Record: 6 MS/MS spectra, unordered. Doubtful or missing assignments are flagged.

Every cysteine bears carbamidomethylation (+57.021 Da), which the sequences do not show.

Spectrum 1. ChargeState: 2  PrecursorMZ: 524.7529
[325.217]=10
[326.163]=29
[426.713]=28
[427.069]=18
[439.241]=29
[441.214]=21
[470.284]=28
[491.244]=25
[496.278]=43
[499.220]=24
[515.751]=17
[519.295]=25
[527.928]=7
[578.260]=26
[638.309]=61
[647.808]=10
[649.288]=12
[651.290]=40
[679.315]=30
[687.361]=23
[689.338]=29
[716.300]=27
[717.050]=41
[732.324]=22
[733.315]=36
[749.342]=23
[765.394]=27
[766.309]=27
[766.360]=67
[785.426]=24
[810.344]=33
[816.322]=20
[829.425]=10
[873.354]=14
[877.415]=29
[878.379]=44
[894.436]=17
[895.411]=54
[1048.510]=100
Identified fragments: -
Interpretation: unidentified
Precursor neutral mass: 1047.491 Da

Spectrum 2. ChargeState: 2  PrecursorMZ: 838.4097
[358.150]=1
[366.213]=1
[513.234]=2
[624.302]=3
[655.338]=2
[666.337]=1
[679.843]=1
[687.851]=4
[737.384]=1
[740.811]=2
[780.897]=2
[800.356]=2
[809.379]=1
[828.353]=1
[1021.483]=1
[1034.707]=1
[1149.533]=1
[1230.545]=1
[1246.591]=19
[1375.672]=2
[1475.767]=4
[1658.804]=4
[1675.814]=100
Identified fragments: -
Interpretation: not identified
Precursor neutral mass: 1674.805 Da

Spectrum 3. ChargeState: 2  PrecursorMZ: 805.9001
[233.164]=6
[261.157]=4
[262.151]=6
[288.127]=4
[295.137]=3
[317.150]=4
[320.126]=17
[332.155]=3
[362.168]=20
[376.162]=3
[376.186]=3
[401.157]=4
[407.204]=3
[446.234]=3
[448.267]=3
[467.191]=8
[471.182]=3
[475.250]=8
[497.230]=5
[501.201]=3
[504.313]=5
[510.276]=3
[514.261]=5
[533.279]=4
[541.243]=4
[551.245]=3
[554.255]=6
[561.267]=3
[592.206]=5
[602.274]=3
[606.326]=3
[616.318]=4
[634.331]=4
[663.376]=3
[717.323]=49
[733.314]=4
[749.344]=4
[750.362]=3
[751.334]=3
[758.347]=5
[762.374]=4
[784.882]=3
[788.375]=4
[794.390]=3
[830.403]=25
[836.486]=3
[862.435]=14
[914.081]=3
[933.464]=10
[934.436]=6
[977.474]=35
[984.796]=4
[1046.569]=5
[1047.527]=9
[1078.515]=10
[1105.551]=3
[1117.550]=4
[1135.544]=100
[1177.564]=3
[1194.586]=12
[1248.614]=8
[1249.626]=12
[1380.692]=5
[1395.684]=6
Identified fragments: -
Interpretation: no confident match
Precursor neutral mass: 1609.786 Da

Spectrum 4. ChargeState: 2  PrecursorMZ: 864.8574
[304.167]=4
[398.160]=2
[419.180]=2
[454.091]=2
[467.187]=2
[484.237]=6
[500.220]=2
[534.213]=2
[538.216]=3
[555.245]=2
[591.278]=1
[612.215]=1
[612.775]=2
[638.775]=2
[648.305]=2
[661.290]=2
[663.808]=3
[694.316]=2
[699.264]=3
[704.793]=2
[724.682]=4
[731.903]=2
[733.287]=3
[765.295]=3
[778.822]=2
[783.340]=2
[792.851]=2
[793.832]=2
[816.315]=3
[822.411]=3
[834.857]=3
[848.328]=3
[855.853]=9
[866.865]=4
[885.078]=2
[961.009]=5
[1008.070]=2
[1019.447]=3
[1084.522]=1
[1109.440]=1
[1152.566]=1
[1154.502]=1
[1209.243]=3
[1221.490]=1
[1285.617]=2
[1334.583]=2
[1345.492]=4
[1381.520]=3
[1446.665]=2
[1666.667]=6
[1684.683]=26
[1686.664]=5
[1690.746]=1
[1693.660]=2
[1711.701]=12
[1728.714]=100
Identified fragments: -
Interpretation: none found
Precursor neutral mass: 1727.700 Da

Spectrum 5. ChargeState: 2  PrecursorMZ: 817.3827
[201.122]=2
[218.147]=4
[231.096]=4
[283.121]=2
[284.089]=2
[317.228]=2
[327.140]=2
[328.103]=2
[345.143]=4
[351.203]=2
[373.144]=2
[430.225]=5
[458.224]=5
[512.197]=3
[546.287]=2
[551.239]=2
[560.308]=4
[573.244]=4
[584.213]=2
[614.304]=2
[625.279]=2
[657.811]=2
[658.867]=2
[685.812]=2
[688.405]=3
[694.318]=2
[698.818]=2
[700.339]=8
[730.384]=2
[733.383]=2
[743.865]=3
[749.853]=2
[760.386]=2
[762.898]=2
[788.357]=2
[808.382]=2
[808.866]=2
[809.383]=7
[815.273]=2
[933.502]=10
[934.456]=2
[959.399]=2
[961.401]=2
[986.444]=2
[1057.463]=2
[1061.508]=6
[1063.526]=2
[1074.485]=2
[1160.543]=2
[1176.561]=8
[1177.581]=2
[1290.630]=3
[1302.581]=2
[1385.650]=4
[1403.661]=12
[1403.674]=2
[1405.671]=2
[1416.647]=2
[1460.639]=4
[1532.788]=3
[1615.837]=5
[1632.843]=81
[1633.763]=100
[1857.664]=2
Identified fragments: -
Interpretation: unassigned
Precursor neutral mass: 1632.751 Da

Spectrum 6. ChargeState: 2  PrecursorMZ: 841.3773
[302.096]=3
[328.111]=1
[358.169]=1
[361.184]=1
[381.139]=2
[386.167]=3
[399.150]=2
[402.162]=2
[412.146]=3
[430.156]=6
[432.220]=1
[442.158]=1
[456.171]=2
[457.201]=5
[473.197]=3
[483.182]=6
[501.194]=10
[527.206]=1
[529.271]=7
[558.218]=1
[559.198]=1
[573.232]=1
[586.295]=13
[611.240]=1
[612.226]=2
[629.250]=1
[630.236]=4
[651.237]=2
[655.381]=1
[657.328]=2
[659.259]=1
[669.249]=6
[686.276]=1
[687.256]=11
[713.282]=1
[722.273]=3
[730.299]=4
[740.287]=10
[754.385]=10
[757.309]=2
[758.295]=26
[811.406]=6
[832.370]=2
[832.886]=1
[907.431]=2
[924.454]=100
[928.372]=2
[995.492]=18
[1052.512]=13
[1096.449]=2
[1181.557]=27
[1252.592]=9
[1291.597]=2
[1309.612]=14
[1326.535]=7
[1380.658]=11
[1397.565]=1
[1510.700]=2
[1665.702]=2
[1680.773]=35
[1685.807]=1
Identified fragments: -
Interpretation: unknown
Precursor neutral mass: 1680.740 Da

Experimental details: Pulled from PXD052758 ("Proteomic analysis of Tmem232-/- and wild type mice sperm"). Species of origin: Mus musculus. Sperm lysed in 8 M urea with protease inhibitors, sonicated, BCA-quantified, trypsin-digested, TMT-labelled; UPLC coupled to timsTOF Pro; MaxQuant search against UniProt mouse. Proteins were cut into peptides with trypsin. These spectra were measured on timsTOF Pro. Fragment peaks have been charge-reduced to 1+ wherever their charge could be determined.